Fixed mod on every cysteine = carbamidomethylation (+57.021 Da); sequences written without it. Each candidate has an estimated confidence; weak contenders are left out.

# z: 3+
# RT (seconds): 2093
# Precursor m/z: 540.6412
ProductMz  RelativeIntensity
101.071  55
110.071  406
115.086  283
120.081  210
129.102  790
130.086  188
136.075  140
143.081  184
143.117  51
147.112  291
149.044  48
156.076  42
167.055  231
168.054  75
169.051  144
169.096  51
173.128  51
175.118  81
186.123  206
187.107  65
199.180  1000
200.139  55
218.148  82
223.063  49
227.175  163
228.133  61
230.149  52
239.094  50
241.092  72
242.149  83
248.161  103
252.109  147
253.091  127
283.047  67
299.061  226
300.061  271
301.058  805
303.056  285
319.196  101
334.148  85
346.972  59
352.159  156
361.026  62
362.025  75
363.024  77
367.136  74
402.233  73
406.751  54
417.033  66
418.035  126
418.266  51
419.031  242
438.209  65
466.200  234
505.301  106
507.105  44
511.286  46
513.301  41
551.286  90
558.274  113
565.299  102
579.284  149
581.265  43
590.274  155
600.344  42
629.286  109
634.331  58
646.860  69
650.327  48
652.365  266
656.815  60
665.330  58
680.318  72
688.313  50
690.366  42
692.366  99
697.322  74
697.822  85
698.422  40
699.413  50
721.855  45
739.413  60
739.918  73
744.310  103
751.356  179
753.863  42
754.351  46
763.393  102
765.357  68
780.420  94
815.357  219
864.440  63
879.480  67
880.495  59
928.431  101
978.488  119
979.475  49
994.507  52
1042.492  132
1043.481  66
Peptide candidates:
1) AAGKGKLDVQFSGLTK (near certain, 99%)
Source protein: Filamin-A (FLNA, P21333)
Position in protein: 901-916
Ions assigned:
imm(Q) 101.071
a2 115.086
imm(F) 120.081
y1-H2O 129.102
y1-NH3 130.086
b2 143.081
y1 147.112
y2-H2O 230.149
y2 248.161
y4 418.266
y5 505.301
y12²⁺ 646.860
y6 652.365
y14²⁺ 739.413
y14²⁺ M+1 739.918
y7-NH3 763.393
y7 780.420
y8 879.480
y9 994.507

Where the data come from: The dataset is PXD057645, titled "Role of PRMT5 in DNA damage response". Species sampled: Homo sapiens. Recorded for this sample: treatment: untreated. Protease used: trypsin. MS2 spectra: HCD, acquired on Orbitrap Exploris 240.